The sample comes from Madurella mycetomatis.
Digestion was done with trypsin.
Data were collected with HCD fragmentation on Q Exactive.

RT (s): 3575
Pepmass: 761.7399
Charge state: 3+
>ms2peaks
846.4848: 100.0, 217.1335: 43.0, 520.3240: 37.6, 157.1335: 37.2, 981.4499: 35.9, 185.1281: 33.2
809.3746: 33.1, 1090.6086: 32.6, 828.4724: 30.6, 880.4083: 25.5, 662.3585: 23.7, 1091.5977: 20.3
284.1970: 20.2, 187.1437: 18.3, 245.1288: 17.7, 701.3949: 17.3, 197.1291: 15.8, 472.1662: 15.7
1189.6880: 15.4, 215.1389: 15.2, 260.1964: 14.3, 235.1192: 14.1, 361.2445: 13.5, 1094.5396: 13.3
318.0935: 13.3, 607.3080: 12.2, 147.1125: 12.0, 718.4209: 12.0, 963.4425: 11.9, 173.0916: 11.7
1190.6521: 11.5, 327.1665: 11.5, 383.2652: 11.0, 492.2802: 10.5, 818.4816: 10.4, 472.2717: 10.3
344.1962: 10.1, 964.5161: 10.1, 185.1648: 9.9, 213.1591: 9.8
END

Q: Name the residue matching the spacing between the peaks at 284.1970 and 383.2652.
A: The gap is 99.0682, which matches valine (V), residue mass 99.0684.

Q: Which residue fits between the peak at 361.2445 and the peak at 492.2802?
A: They sit 131.0357 apart, and that matches methionine (M) (residue mass 131.0405).

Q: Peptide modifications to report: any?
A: No.

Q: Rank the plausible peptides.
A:
1) AIVVHPTQPFVLTASDDMTIK (0.99)

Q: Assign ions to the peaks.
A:
y1 147.1125
a2 157.1335
internal TA 173.0916
b2 185.1281
internal IV-CO 185.1648
internal LT-CO 187.1437
internal LT-H2O 197.1291
internal IV 213.1591
internal LT 215.1389
internal PF-CO 217.1335
internal HP 235.1192
internal PF 245.1288
y2 260.1964
b3 284.1970
internal SDD 318.0935
internal PTQ 327.1665
internal PFV 344.1962
y3 361.2445
b4 383.2652
b9^2 472.2717
y4 492.2802
b5 520.3240
y5 607.3080
b7 718.4209
y7 809.3746
b8-H2O 828.4724
b8 846.4848
y8 880.4083
y9-H2O 963.4425
y9 981.4499
b10 1090.6086
y10 1094.5396

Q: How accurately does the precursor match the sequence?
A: Calculated m/z: 761.7400; error: -0.1 ppm.

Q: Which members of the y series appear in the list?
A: y1, y2, y3, y4, y5, y7, y8, y9 and y10.

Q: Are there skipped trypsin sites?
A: Zero.

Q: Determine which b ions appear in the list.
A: b2, b3, b4, b5, b7, b8, b9 and b10.